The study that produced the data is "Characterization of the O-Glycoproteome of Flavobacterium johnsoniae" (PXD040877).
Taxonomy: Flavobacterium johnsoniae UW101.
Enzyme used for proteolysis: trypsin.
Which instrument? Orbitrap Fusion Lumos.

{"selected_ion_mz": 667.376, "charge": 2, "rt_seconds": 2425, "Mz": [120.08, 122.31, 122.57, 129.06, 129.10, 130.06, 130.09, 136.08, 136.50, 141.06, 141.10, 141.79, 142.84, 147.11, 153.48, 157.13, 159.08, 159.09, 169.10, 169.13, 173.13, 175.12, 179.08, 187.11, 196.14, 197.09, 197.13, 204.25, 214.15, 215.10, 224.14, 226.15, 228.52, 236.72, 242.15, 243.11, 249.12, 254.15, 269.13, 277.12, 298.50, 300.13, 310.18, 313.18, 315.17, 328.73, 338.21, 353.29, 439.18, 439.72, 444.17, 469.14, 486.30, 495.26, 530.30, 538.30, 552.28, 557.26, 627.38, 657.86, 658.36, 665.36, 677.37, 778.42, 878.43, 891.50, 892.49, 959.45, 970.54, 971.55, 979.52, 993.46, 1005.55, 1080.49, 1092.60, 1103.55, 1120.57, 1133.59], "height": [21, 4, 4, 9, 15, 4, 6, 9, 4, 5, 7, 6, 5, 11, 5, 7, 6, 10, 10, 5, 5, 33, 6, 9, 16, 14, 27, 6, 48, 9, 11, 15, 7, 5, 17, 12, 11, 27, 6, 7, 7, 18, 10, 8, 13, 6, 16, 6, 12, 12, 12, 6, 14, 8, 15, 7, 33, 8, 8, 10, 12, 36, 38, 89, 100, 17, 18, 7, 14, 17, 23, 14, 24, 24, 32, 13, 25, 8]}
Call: QILSNIIGNAYK
Conf.: confident
PTMs: none; Elemental formula: C60H100N16O18; Calculated mass: 1332.7402 Da; Protein match: histidine kinase (Fjoh_0637, A5FM98); Residues: 441-452; Organism: Flavobacterium johnsoniae; Measured neutral mass: 1332.737 Da
Ion assignments: 129.10 y(1)-H2O, 130.09 y(1)-NH3, 136.08 Imm-Y, 147.11 y(1), 214.15 a(2), 224.14 b(2)-H2O, 242.15 b(2), 243.11 int GNA, 310.18 y(2), 315.17 int LSN, 338.21 b(3)-NH3, 495.26 y(4), 538.30 b(5)-H2O, 552.28 y(5), 665.36 y(6), 892.49 y(8), 979.52 y(9), 1092.60 y(10)